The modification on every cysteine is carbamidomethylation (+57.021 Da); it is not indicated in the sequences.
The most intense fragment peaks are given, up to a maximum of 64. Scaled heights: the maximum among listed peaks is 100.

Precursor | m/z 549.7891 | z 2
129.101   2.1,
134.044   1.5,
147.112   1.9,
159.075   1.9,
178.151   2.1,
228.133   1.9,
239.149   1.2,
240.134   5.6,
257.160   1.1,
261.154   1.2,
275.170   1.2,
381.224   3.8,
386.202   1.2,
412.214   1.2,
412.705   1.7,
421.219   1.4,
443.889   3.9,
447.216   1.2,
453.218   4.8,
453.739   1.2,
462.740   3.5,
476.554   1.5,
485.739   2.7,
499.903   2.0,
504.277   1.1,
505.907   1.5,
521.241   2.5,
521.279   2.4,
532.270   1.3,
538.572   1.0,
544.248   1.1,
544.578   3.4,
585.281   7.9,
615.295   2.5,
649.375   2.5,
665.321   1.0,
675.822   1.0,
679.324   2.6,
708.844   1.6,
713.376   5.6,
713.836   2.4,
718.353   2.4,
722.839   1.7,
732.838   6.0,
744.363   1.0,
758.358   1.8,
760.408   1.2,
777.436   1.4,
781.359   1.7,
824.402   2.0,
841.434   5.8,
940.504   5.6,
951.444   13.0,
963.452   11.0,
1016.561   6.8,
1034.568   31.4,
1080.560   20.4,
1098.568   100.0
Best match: GTVQKGM(+15.99)PHK
Confidence: almost certain
Theoretical neutral mass: 1097.5652 Da
Error: -1.4 ppm
Explained intensity: 51%
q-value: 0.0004
Protein: Large ribosomal subunit protein eL21 (RPL21, P46778)
Protein positions: 46-55
Protein's organism: Homo sapiens
Order not fixed by the main ion series: G6-M7, P8-H9
Assignments: 129.10 y1-H2O, 147.11 y1, 159.08 b2, 240.13 b3-H2O, 381.22 y3, 386.20 b4, 412.71 y7-NH3++, 421.22 y7++, 521.28 y9++, 585.28 y5, 649.38 y6-CH4SO, 713.38 y6, 718.35 b7, 777.44 y7-CH4SO, 824.40 y7-NH3, 841.43 y7, 940.50 y8, 1098.57 precursor

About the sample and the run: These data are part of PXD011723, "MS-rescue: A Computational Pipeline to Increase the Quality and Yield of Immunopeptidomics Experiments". organism=Homo sapiens. Prep note: protease digestion skipped. Acquired on Orbitrap Fusion Lumos.